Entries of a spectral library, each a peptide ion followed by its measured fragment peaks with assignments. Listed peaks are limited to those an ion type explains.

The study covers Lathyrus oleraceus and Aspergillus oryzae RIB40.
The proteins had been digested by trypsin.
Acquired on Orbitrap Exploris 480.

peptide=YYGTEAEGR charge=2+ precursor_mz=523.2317
136.076(1.000) = Imm-Y
232.141(0.084) = y2
299.138(0.548) = a2
432.223(0.075) = y4
561.261(0.064) = y5
662.316(0.061) = y6
701.326(0.065) = y7-H2O
719.333(0.867) = y7
882.402(0.191) = y8
Estimated confidence: confident, 99%

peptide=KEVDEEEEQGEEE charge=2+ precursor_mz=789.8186
130.050(0.130) = y1-H2O
148.061(0.349) = y1
159.077(0.090) = GE-CO internal
186.089(0.019) = QG internal
187.072(0.307) = GE internal
240.100(0.031) = EQ-H2O internal
240.135(0.062) = b2-H2O
245.078(0.023) = DE internal
258.109(0.045) = EQ internal
258.145(0.035) = b2
259.092(1.000) = y2-H2O
277.103(0.234) = y2
297.119(0.029) = EQG-H2O internal
298.103(0.115) = GEE-H2O internal
315.131(0.071) = EQG internal
316.115(0.124) = GEE internal
339.202(0.033) = b3-H2O
344.146(0.026) = EVD internal
357.214(0.130) = b3
374.121(0.025) = DEE internal
388.136(0.074) = y3-H2O
406.143(0.020) = y3
444.172(0.055) = EEQG internal
445.156(0.086) = y4-H2O
454.230(0.022) = b4-H2O
463.165(0.066) = y4
472.242(0.112) = b4
473.185(0.029) = EVDE internal
494.706(0.053) = b8(2+)
503.159(0.025) = DEEE internal
578.242(0.025) = b10-H2O(2+)
583.275(0.043) = b5-H2O
587.251(0.100) = b10(2+)
591.227(0.075) = y5
601.284(0.137) = b5
643.257(0.026) = b11-NH3(2+)
702.265(0.019) = y6-H2O
707.288(0.022) = b12-H2O(2+)
712.318(0.060) = b6-H2O
730.326(0.210) = b6
841.352(0.060) = b7-H2O
859.366(0.276) = b7
960.410(0.046) = a8
970.399(0.071) = b8-H2O
988.411(0.312) = b8
1116.470(0.338) = b9
1155.483(0.054) = b10-H2O
1156.462(0.075) = b10-NH3
1173.492(0.213) = b10
1274.540(0.042) = a11
1284.524(0.084) = b11-H2O
1285.512(0.102) = b11-NH3
1302.536(0.383) = b11
1414.561(0.022) = b12-NH3
1431.585(0.066) = b12
Estimated confidence: confident, 99%

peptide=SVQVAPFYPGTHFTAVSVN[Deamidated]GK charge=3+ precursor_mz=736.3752
129.103(0.145) = y1-H2O
136.076(0.282) = Imm-Y
147.114(0.181) = y1
159.112(0.947) = a2
187.108(0.633) = b2
200.139(0.279) = VQ-CO internal
204.135(0.273) = y2
217.134(0.397) = PF-CO internal
228.135(0.389) = VQ internal
245.130(0.617) = PF internal
299.172(0.189) = QVA internal
315.167(1.000) = b3
319.162(0.284) = y3
408.191(0.268) = PFY internal
414.233(0.353) = b4
658.337(0.988) = y13(2+)
739.872(0.438) = y14(2+)
776.423(0.205) = y8
861.922(0.872) = y16(2+)
897.456(0.411) = y17(2+)
1315.686(0.741) = y13
Estimated confidence: confident, 98%

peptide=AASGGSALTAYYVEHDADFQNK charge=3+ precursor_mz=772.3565
120.081(0.067) = Imm-F
129.102(0.182) = y1-H2O
130.087(0.060) = y1-NH3
131.082(0.089) = y2(2+)
136.076(0.270) = Imm-Y
143.082(0.950) = b2
145.061(0.177) = SG internal
147.113(0.132) = y1
159.077(0.115) = AS internal
184.072(0.088) = SGG-H2O internal
198.087(0.116) = ASG-H2O internal
202.082(0.213) = SGG internal
212.103(0.077) = b3-H2O
216.098(0.068) = ASG internal
230.113(0.201) = b3
244.130(0.079) = y2-NH3
261.155(0.348) = y2
268.165(0.091) = ALT-H2O internal
269.124(0.103) = b4-H2O
273.119(0.156) = ASGG internal
286.176(0.055) = ALT internal
287.136(0.049) = b4
289.115(0.088) = SGGS internal
324.131(0.114) = HDA internal
326.146(0.046) = b5-H2O
327.135(0.050) = YY internal
336.157(0.106) = TAY internal
344.157(0.064) = b5
371.203(0.058) = y3-H2O
372.189(0.059) = y3-NH3
389.216(0.093) = y3
398.172(0.054) = AYY internal
413.178(0.140) = b6-H2O
484.217(0.110) = b7-H2O
487.720(0.076) = y8(2+)
499.221(0.047) = TAYY internal
536.284(0.354) = y4
601.780(0.079) = y10(2+)
651.311(0.088) = y5
683.311(0.178) = y11(2+)
722.351(0.209) = y6
764.840(0.327) = y12(2+)
800.356(0.358) = y13(2+)
837.372(0.269) = y7
842.372(0.061) = y14-NH3(2+)
850.881(1.000) = y14(2+)
898.924(0.054) = y15-NH3(2+)
907.424(0.553) = y15(2+)
942.945(0.357) = y16(2+)
974.432(0.456) = y8
977.445(0.065) = y17-H2O(2+)
986.459(0.215) = y17(2+)
1014.965(0.201) = y18(2+)
1043.483(0.282) = y19(2+)
1077.996(0.066) = y20-H2O(2+)
1085.464(0.072) = y9-H2O
1086.999(0.336) = y20(2+)
1103.477(0.498) = y9
1202.543(0.402) = y10
1365.611(0.437) = y11
1528.674(0.359) = y12
1599.702(0.208) = y13
1700.767(0.265) = y14
1813.821(0.047) = y15
Estimated confidence: confident, 99%